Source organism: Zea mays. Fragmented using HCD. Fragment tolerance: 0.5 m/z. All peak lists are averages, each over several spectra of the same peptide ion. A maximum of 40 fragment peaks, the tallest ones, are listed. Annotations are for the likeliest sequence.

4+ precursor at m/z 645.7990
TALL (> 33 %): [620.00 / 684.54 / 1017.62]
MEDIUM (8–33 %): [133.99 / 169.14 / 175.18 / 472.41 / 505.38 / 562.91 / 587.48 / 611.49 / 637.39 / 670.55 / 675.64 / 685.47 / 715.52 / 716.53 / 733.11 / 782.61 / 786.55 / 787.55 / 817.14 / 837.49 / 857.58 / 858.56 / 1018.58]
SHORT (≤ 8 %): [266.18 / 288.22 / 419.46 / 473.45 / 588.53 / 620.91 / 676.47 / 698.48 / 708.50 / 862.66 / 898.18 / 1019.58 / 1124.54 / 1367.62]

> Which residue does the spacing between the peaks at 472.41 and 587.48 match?
The two peaks differ by 115.07; this matches aspartate (D), residue mass 115.03.

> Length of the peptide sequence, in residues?
Number of residues: 23.

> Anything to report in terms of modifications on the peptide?
Yes, the peptide has carbamidomethylation on C15.

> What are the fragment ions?
ion	m/z
y1	175.18
y2	288.22
y4	472.41
y5	587.48
y6	715.52
y7	786.55
y8	857.58
y9	1017.62
b5	637.39
b6	708.50
b7	837.49
b7^2	419.46
b10	1124.54
b10^2	562.91
b11^2	620.00
b12	1367.62
b12^2	684.54
b13^2	733.11
b14^2	782.61
b15^2	862.66
b16^2	898.18
y6-NH3	698.48
b12-H2O^2	675.64
a2	266.18
b4-NH3 or b9^2	505.38
y4 13C	473.45
y5 13C	588.53
y6 13C	716.53
y7 13C	787.55
y8 13C	858.56
y9 13C	1018.58

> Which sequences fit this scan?
HRDLDAEGDDNEPVC(+57.02)AAQDALLR
Reliability: 99%
Other contenders: none